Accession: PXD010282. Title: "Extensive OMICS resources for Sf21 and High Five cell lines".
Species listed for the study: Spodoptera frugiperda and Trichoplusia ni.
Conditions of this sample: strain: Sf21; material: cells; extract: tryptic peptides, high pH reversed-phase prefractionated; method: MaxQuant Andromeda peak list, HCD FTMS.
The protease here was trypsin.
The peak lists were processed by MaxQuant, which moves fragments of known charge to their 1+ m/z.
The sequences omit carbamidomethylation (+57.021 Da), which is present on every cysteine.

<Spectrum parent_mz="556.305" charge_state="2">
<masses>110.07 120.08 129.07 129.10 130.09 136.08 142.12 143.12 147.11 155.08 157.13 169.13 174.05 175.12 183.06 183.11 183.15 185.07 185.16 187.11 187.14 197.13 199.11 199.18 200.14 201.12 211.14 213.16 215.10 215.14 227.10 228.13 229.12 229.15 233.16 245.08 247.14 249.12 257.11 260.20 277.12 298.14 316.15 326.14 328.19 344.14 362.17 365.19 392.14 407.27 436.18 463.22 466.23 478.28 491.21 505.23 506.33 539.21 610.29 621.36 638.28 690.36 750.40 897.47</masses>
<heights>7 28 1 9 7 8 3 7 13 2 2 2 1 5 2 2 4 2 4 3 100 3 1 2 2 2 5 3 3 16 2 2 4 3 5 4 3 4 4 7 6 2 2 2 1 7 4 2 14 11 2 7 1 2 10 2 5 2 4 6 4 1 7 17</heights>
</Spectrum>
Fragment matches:
ion	m/z
Imm-F	120.08
y1-H2O	129.10
y1-NH3	130.09
y1	147.11
a2	187.14
b2-H2O	197.13
b2	215.14
int(ED)	245.08
int(VF)	247.14
int(FE-CO)	249.12
y2	260.20
int(FE)	277.12
int(EDV-H2O)	326.14
int(EDV)	344.14
int(DVF)	362.17
int(FED)	392.14
y3	407.27
int(FEDV)	491.21
int(LFED)	505.23
y4	506.33
y5	621.36
y6	750.40
y7	897.47
Leading candidate: TLFEDVFIK [99%]
Modifications: none; Elemental formula: C54H82N10O15; Intensity explained: 70%; Backbone bonds with an ion: 7 of 8; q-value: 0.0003; Measured neutral mass: 1110.595 Da; Order not shown by the fragments: T1-L2